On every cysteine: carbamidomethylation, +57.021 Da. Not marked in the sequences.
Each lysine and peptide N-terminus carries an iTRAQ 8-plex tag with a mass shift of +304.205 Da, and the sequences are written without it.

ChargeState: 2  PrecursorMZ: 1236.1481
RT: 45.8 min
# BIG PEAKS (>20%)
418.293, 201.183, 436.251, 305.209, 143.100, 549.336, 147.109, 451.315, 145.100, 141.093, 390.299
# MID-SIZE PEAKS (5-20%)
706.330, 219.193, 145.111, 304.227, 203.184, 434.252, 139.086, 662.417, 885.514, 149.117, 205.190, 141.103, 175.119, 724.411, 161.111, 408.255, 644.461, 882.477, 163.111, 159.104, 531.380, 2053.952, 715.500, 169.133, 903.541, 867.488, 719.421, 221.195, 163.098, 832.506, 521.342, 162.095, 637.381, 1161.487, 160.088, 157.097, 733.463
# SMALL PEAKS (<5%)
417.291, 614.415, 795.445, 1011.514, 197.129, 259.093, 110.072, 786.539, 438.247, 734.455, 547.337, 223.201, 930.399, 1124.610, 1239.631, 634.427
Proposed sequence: LPVGSQCSVDLESASGEK, secure, 99%
Modifications: only the fixed ones
Formula: C90[13C]14H175N27[15N]2O37S
Calculated mass: 2470.2835 Da
Precursor error: -0.7 ppm
Matched intensity: 28%
Backbone bonds with an ion: 10 of 17
Measured neutral mass: 2470.282 Da
Fragment annotation: {"418.293": "b1", "305.209": "intact tag", "451.315": "y1", "390.299": "a1", "724.411": "y4", "882.477": "y6", "637.381": "y3", "614.415": "b3", "795.445": "y5", "1011.514": "y7", "1124.610": "y8", "1239.631": "y9"}

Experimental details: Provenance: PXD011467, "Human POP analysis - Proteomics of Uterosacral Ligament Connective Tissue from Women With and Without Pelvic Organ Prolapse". Material from Homo sapiens was analysed. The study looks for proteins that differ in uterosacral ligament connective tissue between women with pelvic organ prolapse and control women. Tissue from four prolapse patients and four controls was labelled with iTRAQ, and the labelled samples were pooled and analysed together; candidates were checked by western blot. Sample details: material: uterosacral ligament connective tissue. Protease for the digest: trypsin. Data acquired on Q Exactive.